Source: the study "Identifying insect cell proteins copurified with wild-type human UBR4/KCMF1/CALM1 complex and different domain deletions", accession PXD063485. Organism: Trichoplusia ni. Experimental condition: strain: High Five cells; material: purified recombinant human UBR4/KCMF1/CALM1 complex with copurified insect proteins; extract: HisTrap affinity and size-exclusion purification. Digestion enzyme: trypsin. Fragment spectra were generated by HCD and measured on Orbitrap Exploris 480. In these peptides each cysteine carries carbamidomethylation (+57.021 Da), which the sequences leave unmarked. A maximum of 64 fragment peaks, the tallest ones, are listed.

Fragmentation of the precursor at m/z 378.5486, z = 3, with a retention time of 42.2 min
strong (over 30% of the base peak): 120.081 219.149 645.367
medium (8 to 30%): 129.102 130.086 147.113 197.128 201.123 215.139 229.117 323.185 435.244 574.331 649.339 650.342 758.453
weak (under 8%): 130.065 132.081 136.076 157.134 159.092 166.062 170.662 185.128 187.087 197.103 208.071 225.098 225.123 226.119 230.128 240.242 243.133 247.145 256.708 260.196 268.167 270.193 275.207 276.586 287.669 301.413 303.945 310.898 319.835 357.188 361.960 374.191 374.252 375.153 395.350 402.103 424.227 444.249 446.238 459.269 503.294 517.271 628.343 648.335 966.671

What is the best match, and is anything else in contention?
- FVELAAERAK [0.99]

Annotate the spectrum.
  120.081 Imm-F
  129.102 y1-18
  130.086 y1-17
  147.113 y1
  157.134 int(LA-28)
  185.128 int(LA)
  201.123 y2-17
  215.139 int(EL-28)
  219.149 a2
  225.123 int(EL-18)
  229.117 int(VE)
  243.133 int(EL)
  247.145 b2
  287.669 y5^2
  323.185 y6^2
  357.188 int(AER)
  374.252 y3
  435.244 y8-18^2
  444.249 y8^2
  503.294 y4
  574.331 y5
  628.343 y6-17
  645.367 y6
  758.453 y7